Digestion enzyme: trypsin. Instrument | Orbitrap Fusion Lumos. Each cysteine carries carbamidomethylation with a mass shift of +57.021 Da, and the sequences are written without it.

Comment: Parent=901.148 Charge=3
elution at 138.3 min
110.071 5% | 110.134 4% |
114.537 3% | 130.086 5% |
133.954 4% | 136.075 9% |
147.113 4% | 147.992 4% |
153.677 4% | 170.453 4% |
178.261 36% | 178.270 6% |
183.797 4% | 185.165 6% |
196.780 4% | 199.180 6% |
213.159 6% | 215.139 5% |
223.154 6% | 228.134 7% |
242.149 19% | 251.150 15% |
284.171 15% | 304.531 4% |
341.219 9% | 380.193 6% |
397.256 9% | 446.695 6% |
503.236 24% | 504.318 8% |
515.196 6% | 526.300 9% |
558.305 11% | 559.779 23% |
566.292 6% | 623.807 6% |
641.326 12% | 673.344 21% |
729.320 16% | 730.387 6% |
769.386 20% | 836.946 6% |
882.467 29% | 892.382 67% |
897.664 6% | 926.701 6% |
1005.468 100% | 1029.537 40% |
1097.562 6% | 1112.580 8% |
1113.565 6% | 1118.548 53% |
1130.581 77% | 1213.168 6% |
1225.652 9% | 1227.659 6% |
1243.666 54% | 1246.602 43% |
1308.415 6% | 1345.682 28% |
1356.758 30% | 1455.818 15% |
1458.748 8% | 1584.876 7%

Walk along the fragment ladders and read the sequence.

Precursor m/z = 901.148, charge = 3+, neutral mass = 2700.422 Da.

y ions read from the C-terminal end; the starting point is water plus a proton (19.018):
y1 147.113: +128.095 = K
y2 284.171: +137.058 = H
y3 397.256: +113.085 = L/I
y4 526.300: +129.044 = E
y5 641.326: +115.026 = D
y6 769.386: +128.060 = Q
y7 882.467: +113.081 = L/I
y8 1029.537: +147.070 = F
y9 1130.581: +101.044 = T
y10 1243.666: +113.085 = L/I
y11 1356.758: +113.092 = L/I
y12 1455.818: +99.060 = V
MH+ minus the last y ion: 1245.61 = a gap that this step does not resolve

b series, N-terminal end first, starting from the mass of a proton (1.007):
b2 251.150: +250.143 = a gap consistent with H + L/I
b3 380.193: +129.043 = E
b(n) 729.320: +349.127 = a gap consistent with W + Y
b(n) 892.382: +163.062 = Y
b(n) 1005.468: +113.086 = L/I
b(n) 1118.548: +113.080 = L/I
b(n) 1246.602: +128.054 = Q
b(n) 1345.682: +99.080 = V
b(n) 1458.748: +113.066 = L/I

These singly charged ions give only part of the sequence: (250.143 Da)E(349.127 Da)YLLQVLLTFLQDELHK. Leu and Ile weigh the same, so both are written L.

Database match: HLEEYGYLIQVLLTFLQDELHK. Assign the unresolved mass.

250.143: HL, 250.143 by calculation
349.127: EYG, 349.127 by calculation
Calculated mass 2700.416 Da; observed 2700.422 Da.

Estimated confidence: firm
Peaks accounted for: 147.113 y1 | 284.171 y2 | 397.256 y3 | 526.300 y4 | 641.326 y5 | 769.386 y6 | 882.467 y7 | 1029.537 y8 | 1130.581 y9 | 1243.666 y10 | 1356.758 y11 | 1455.818 y12 | 251.150 b2 | 380.193 b3 | 729.320 b6 | 892.382 b7 | 446.695 b7²⁺ | 1005.468 b8 | 503.236 b8²⁺ | 1118.548 b9 | 559.779 b9²⁺ | 1246.602 b10 | 623.807 b10²⁺ | 1345.682 b11 | 673.344 b11²⁺ | 1458.748 b12 | 836.946 b14²⁺ | 130.086 y1-NH3 | 1112.580 y9-H2O | 1113.565 y9-NH3 | 1225.652 y10-H2O | 223.154 a2 | 185.165 internal VL-CO | 213.159 internal VL | 215.139 internal LT | 228.134 internal QV | 242.149 internal IQ | 341.219 internal IQV | 110.071 Imm-H | 136.075 Imm-Y